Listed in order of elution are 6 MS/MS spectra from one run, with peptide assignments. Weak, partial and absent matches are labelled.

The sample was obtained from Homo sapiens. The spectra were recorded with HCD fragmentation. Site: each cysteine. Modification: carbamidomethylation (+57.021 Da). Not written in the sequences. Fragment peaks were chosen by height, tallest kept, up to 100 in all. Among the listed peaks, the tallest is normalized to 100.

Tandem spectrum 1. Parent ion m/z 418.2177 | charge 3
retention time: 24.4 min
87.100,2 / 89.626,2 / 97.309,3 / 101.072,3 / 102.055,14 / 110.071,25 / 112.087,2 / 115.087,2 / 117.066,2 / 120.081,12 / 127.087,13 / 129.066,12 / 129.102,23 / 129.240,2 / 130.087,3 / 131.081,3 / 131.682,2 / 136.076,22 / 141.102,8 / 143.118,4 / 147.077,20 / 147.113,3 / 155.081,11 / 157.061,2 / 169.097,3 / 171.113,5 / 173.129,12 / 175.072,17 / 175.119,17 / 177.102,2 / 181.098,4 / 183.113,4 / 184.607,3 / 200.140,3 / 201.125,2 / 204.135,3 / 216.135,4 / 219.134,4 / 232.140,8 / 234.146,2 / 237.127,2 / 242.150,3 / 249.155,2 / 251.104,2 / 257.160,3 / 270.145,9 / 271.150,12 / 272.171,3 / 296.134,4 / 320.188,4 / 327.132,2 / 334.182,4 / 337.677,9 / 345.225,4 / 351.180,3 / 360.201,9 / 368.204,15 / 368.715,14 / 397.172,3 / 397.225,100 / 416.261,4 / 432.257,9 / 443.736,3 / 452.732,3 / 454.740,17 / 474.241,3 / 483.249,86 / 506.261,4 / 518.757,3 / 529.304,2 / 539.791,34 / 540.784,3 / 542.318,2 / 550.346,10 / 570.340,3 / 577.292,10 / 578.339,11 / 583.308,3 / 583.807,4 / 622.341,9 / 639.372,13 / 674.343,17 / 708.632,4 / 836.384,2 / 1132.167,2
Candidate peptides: {"SSLGDGPPGGRPR": "99%"}
Precursor error: -0.6 ppm
Matched peaks: 112.087 is R-NH3 immonium | 127.087 is int GP-CO | 143.118 is int LG-CO | 147.077 is a2 | 155.081 is int GP | 157.061 is b2-H2O | 171.113 is int LG | 173.129 is int SL-CO | 175.072 is b2 | 175.119 is y1 | 183.113 is int SL-H2O | 201.125 is int SL | 270.145 is b3-H2O | 271.150 is int GGR | 272.171 is y2 | 320.188 is y6^2+ | 327.132 is int GDGP | 360.201 is y7-NH3^2+ | 368.204 is int PGGR | 368.715 is y7^2+ | 397.225 is y8^2+ | 454.740 is y9^2+ | 474.241 is y10-H2O^2+ | 483.249 is y10^2+ | 539.791 is y11^2+ | 542.318 is y5 | 583.308 is y12^2+ | 583.807 is y12^2+ isotope | 622.341 is y6-NH3 | 639.372 is y6

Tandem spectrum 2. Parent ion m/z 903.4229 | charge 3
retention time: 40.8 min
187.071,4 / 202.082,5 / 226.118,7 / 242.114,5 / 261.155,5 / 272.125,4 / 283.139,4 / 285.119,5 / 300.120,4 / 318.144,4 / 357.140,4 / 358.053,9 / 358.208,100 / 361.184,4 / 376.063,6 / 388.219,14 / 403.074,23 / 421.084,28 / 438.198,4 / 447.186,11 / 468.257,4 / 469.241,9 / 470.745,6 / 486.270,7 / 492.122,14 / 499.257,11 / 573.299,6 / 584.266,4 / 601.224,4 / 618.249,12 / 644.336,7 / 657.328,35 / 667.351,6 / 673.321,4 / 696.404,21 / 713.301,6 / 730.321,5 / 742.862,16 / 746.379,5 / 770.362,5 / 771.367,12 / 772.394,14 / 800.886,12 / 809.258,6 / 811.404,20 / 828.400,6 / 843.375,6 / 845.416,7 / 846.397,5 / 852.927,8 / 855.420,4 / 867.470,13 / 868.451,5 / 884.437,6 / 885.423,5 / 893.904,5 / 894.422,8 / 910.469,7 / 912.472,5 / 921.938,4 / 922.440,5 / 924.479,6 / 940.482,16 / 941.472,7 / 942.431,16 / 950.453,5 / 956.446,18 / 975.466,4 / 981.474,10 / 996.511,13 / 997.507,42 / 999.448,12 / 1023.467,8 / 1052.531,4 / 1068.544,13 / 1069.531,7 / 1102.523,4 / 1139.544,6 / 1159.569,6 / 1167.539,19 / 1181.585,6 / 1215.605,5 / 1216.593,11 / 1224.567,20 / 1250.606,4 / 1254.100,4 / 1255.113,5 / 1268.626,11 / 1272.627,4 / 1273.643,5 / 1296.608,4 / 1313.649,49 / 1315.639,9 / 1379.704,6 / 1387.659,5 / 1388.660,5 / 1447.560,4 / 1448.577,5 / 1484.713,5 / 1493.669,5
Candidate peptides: {"PGYTGRRCESCAPGYEGNPIQPGGK": "90%"}
Precursor error: +8.8 ppm
Matched peaks: 226.118 is int APG | 261.155 is y3 | 283.139 is int QPG | 318.144 is b3 | 358.208 is y4 | 447.186 is int PGYE | 469.241 is y5-NH3 | 486.270 is y5 | 618.249 is int PGYEGN | 657.328 is y13^2+ | 696.404 is y7 | 867.470 is y9 | 996.511 is y10 | 1159.569 is y11 | 1216.593 is y12 | 1296.608 is y13-NH3 | 1313.649 is y13

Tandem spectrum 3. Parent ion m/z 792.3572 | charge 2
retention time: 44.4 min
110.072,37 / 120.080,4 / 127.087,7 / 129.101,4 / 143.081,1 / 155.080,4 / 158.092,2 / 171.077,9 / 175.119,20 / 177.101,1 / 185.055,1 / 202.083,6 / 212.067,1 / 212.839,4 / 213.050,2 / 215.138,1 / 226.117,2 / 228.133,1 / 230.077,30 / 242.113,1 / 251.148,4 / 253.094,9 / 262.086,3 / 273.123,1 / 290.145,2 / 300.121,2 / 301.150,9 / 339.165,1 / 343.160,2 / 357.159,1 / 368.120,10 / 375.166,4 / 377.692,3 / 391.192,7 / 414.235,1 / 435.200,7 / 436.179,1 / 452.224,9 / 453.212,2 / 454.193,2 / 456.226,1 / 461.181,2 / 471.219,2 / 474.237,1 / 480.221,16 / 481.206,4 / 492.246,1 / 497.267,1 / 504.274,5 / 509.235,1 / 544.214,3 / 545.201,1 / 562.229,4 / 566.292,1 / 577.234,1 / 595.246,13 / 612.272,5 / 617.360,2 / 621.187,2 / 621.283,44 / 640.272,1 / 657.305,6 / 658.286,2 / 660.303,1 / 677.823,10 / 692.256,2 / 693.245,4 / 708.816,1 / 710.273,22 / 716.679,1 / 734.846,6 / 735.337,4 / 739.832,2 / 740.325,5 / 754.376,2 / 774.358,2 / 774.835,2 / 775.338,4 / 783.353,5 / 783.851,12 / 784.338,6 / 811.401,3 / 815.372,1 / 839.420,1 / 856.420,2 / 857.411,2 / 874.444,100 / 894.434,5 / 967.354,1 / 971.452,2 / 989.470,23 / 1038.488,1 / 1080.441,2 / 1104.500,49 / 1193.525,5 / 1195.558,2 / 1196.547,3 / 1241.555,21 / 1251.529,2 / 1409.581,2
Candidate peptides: {"DNLHDDPCLLTN(+0.98)R": "99%"}
Precursor error: -3.0 ppm
Matched peaks: 110.072 is H immonium | 158.092 is y1-NH3 | 175.119 is y1 | 202.083 is a2 | 212.067 is b2-H2O | 213.050 is b2-NH3 | 215.138 is int LT | 228.133 is int NL | 230.077 is b2 | 251.148 is int LH | 253.094 is int HD | 273.123 is y2-NH3 | 290.145 is y2 | 343.160 is b3 | 368.120 is int HDD | 391.192 is y3 | 452.224 is a4 | 480.221 is b4 | 481.206 is int LHDD | 504.274 is y4 | 577.234 is b5-H2O | 595.246 is b5 | 612.272 is y10-H2O^2+ | 617.360 is y5 | 621.283 is y10^2+ | 677.823 is y11^2+ | 692.256 is b6-H2O | 693.245 is b6-NH3 | 710.273 is b6 | 734.846 is y12^2+ | 783.353 is prec-H2O^2+ | 783.851 is prec-NH3^2+ | 857.411 is y7-NH3 | 874.444 is y7 | 967.354 is b8 | 971.452 is y8-H2O | 989.470 is y8 | 1080.441 is b9 | 1104.500 is y9 | 1193.525 is b10 | 1241.555 is y10

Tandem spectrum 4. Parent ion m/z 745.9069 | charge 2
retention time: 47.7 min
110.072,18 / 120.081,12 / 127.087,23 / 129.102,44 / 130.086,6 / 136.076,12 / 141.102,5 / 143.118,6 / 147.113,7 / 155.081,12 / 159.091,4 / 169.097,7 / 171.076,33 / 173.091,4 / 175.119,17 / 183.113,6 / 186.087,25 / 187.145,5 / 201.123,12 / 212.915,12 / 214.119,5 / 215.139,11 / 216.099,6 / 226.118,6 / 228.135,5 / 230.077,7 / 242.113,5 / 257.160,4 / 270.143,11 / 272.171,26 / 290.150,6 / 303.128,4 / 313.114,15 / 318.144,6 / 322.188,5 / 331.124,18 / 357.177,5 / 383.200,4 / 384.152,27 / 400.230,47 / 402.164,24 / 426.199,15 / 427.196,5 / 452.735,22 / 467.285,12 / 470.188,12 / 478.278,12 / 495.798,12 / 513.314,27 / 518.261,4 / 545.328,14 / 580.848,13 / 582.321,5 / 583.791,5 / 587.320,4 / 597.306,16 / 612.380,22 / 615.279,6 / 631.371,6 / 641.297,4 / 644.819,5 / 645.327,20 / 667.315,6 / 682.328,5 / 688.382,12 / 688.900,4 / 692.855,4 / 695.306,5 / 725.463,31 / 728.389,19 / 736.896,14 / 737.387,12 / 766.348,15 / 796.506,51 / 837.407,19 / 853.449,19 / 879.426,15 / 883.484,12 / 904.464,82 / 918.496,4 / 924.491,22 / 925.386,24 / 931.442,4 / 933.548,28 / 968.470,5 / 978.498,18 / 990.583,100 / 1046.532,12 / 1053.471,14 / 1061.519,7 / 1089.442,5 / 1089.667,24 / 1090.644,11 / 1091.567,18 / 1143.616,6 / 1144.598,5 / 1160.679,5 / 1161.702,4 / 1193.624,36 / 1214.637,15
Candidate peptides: {"N(+0.98)NTAVGHALVLPAGR": "90%", "NN(+0.98)TAVGHALVLPAGR": "5%"}
Precursor error: -0.6 ppm
Matched peaks (best match): 110.072 is H immonium | 141.102 is int PA-CO | 155.081 is int TA-H2O | 169.097 is int PA | 173.091 is int TA | 175.119 is y1 | 216.099 is int NT | 226.118 is int PAG | 228.135 is int AVG | 230.077 is b2 | 303.128 is a3 | 313.114 is b3-H2O | 322.188 is int HAL | 331.124 is b3 | 383.200 is y4-NH3 | 384.152 is b4-H2O | 400.230 is y4 | 402.164 is b4 | 467.285 is y9^2+ | 495.798 is y10^2+ | 513.314 is y5 | 545.328 is y11^2+ | 580.848 is y12^2+ | 612.380 is y6 | 631.371 is y13^2+ | 667.315 is a7 | 688.382 is y14^2+ | 695.306 is b7 | 725.463 is y7 | 736.896 is prec-H2O^2+ | 737.387 is prec-NH3^2+ | 766.348 is b8 | 796.506 is y8 | 879.426 is b9 | 933.548 is y9 | 978.498 is b10 | 990.583 is y10 | 1089.667 is y11 | 1091.567 is b11 | 1160.679 is y12

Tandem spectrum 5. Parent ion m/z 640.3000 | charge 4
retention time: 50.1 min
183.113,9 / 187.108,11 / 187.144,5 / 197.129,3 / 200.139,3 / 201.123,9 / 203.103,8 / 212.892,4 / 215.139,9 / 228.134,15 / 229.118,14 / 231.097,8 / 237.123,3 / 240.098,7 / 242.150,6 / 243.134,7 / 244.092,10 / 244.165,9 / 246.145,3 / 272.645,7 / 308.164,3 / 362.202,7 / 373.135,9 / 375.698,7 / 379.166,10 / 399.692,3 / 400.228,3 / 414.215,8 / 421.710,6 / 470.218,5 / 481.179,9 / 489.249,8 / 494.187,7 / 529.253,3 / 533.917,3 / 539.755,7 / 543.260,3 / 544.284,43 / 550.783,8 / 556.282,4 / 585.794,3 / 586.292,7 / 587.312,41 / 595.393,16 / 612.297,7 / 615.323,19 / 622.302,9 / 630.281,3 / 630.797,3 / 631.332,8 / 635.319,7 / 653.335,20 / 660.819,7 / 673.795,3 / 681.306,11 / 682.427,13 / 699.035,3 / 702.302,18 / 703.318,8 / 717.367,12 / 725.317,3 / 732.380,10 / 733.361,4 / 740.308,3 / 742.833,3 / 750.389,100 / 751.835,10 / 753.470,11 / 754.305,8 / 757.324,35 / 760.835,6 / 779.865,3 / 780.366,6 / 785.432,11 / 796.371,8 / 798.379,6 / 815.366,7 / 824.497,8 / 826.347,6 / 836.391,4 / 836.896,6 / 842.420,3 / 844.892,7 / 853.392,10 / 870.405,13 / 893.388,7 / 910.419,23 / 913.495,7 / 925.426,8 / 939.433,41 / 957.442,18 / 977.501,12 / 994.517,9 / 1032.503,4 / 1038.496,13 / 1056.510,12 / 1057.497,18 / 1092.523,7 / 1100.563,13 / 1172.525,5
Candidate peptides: {"YLHN(+0.98)NNISVVGSSDFCPPGHNTK": "40%", "YLHNN(+0.98)NISVVGSSDFCPPGHNTK": "30%", "YLHNNN(+0.98)ISVVGSSDFCPPGHNTK": "25%"}
Matched peaks (best match): 183.113 is int IS-H2O | 187.108 is int SV | 200.139 is int NI-CO | 201.123 is int IS | 228.134 is int NI | 362.202 is y3 | 375.698 is y7^2+ | 379.166 is b6^2+ | 414.215 is b3 | 470.218 is b8-H2O^2+ | 481.179 is int HN(+0.98)NN | 529.253 is y9^2+ | 556.282 is y5 | 630.281 is y11^2+ | 635.319 is y6-H2O | 653.335 is y6 | 673.795 is y12^2+ | 702.302 is y13^2+ | 732.380 is y7-H2O | 733.361 is y7-NH3 | 740.308 is b6-NH3 | 742.833 is b14-NH3^2+ | 750.389 is y7 | 751.835 is y14^2+ | 757.324 is b6 | 842.420 is a7 | 844.892 is y16^2+ | 853.392 is b7-NH3 | 870.405 is b7 | 893.388 is y8-NH3 | 910.419 is y8 | 939.433 is b8-H2O | 957.442 is b8 | 1038.496 is b9-H2O | 1056.510 is b9 | 1057.497 is y9 | 1172.525 is y10

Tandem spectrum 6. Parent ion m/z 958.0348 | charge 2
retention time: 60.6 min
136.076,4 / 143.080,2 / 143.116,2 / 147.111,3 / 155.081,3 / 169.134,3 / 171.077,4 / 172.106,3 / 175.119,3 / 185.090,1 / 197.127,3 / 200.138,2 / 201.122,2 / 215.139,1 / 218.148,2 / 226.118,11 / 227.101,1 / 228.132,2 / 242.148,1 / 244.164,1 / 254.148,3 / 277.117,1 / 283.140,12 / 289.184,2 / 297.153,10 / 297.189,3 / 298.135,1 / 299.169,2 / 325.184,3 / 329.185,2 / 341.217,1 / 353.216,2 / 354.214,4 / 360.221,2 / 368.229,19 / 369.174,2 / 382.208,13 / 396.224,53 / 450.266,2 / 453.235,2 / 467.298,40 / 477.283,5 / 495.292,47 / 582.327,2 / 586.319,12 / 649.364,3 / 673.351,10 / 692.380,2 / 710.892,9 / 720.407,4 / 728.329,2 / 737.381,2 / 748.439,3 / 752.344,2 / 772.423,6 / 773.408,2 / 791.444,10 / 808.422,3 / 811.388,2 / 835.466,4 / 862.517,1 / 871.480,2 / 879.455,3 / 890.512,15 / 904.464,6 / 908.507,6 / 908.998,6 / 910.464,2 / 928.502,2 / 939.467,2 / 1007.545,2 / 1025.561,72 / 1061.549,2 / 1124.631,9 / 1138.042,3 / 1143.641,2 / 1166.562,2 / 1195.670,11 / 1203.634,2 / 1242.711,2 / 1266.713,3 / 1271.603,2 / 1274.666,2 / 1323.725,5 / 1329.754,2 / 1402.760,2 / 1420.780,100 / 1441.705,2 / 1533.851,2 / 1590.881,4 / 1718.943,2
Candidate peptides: {"VPGAGIPGAAVPGVVSPEAAAK": "99%"}
Precursor error: -1.3 ppm
Matched peaks: 143.080 is int AA | 147.111 is y1 | 155.081 is int PG | 169.134 is a2 | 185.090 is int SP | 197.127 is b2 | 200.138 is y2-H2O | 201.122 is y2-NH3 | 218.148 is y2 | 226.118 is int PGA | 227.101 is int PE | 242.148 is int AGI | 254.148 is b3 | 283.140 is int PGAG | 289.184 is y3 | 297.153 is int PGAA | 297.189 is a4 | 299.169 is int GAGI | 325.184 is b4 | 353.216 is int VPGV | 354.214 is a5 | 360.221 is y4 | 369.174 is int PEAA | 382.208 is b5 | 396.224 is int PGAGI | 467.298 is a6 | 477.283 is b6-H2O | 495.292 is b6 | 586.319 is y6 | 649.364 is b8 | 673.351 is y7 | 710.892 is y16^2+ | 720.407 is b9 | 772.423 is y8 | 791.444 is b10 | 862.517 is a11 | 871.480 is y9 | 890.512 is b11 | 908.507 is y21^2+ | 928.502 is y10 | 1007.545 is y11-H2O | 1025.561 is y11 | 1124.631 is y12 | 1143.641 is b14 | 1195.670 is y13 | 1242.711 is b15 | 1266.713 is y14 | 1323.725 is y15 | 1329.754 is b16 | 1402.760 is y16-H2O | 1420.780 is y16 | 1533.851 is y17 | 1590.881 is y18 | 1718.943 is y20